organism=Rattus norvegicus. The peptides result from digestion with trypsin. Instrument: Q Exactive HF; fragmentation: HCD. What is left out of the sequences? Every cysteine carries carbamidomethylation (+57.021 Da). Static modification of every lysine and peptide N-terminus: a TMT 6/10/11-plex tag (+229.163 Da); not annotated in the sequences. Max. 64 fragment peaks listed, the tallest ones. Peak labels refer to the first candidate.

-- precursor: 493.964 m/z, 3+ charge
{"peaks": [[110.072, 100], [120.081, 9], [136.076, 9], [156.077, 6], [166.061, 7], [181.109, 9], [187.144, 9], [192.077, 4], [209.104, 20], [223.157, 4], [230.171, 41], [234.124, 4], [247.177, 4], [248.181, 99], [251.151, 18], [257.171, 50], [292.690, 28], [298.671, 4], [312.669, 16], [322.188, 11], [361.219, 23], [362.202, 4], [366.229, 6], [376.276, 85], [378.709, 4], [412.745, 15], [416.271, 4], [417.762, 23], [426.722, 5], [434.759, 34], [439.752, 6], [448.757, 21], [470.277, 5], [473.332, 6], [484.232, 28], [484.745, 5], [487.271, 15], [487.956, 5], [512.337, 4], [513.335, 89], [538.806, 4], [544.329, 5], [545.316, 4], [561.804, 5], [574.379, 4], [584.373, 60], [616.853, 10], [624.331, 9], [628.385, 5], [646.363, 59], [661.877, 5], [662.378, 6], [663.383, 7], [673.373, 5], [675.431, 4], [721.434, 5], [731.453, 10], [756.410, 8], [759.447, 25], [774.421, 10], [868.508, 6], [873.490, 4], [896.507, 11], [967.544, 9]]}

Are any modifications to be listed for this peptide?
None to report.

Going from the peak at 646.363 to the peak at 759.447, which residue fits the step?
Spacing 113.084 -> leucine or isoleucine (L/I), residue mass 113.084.

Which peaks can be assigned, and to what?
376.276 y1
513.335 y2
257.171 y2^2+
584.373 y3
292.690 y3^2+
721.434 y4
361.219 y4^2+
417.762 y5^2+
646.363 b4
759.447 b5
896.507 b6
448.757 b6^2+
967.544 b7
439.752 b6-H2O^2+
731.453 a5
868.508 a6
487.956 prec-H2O^3+
181.109 internal HA-CO
209.104 internal HA
223.157 internal LH-CO
251.151 internal LH
322.188 internal LHA
110.072 imm. H
230.171 cleaved tag

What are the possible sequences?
{"TLSDLHAHK": "95%"}

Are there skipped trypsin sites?
There are none.

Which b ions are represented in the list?
b4, b5, b6 and b7.

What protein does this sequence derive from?
Hemoglobin subunit alpha-1/2 (Hba1, P01946), residues 83 to 91 (shared; other genes: 4).

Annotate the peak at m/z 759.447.
The peak at m/z 759.447 is assigned to b5, which represents the first 5 residues (TLSDL), charge 1+.